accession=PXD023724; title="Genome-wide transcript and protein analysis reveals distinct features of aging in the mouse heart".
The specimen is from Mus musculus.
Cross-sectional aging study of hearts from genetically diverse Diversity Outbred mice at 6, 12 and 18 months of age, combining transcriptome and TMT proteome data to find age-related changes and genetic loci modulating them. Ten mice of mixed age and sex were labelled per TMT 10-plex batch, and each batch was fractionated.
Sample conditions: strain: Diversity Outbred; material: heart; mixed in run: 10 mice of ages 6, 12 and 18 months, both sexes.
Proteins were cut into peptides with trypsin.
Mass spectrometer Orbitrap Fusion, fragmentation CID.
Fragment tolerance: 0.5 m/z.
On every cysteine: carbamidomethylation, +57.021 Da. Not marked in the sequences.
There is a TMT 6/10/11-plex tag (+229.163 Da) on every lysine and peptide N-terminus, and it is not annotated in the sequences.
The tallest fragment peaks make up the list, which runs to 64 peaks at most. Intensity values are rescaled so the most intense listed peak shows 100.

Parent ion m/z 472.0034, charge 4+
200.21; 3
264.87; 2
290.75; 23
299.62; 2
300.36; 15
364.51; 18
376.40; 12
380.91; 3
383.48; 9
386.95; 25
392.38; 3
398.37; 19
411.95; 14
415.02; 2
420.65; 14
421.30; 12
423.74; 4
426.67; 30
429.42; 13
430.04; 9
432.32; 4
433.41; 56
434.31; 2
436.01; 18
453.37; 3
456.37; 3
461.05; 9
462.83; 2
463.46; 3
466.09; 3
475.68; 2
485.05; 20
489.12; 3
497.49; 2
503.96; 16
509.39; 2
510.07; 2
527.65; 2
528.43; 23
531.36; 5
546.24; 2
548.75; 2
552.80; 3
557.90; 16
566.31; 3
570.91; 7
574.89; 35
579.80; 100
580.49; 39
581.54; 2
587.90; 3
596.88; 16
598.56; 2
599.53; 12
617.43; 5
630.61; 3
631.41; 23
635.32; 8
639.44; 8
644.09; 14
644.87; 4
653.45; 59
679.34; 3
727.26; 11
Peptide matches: {"AQVAQPGGDTIFGK + a calcium ion in place of two protons (+37.947 Da) (site open)": 0.90}
Source protein: Adenosine 5'-monophosphoramidase HINT1 (Hint1, P70349)
Position in protein: 8-21
Measured neutral mass: 1883.984 Da
Labelled peaks:
y9++ 579.80
b11++ 653.45
y2 433.41
y3 580.49
y3++ 290.75
b3 528.43
b10++ 596.88
y10++ 644.09
b2 429.42
b4 599.53
y1 376.40
b12++ 727.26
b8-H2O++ 461.05
y8++ 531.36
b7-H2O++ 432.32
b10-H2O++ 587.90
y11++ 679.34
y2 isotope 434.31
y3 isotope 581.54